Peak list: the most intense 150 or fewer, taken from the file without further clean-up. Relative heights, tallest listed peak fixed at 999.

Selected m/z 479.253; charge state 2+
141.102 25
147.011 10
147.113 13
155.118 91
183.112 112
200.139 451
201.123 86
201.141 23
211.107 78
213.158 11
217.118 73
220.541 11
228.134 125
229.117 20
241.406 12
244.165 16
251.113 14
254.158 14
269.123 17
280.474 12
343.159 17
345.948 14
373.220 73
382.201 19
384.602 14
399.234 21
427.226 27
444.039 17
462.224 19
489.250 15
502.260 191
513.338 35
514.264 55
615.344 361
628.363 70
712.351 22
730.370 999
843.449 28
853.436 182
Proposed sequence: NLDIERPT
Estimated confidence: firm
PTMs: none | Elemental formula: C40H68N12O15 | Monoisotopic mass: 956.4927 Da | Explained intensity: 77% | Cleavages seen: 6 of 7 | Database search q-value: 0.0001 | Observed mass: 956.491 Da | Cleavage: one end was not made by the enzyme
Fragment matches: {"200.139": "a2", "201.123": "int(LD-CO)", "201.141": "a2 iso1", "211.107": "b2-NH3", "217.118": "y2", "228.134": "b2", "229.117": "int(LD)", "254.158": "int(RP)", "343.159": "b3", "373.220": "y3", "399.234": "int(IER)", "502.260": "y4", "514.264": "int(DIER)", "615.344": "y5", "730.370": "y6", "843.449": "y7"}

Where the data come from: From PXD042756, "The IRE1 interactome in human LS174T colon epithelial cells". The material is from Homo sapiens. The sample: strain: LS174T; material: colon epithelial cell line. Enzyme used for proteolysis: trypsin. Spectra were acquired on Q Exactive. Multiply charged fragments may be listed at their singly charged m/z, since the data were charge-deconvoluted.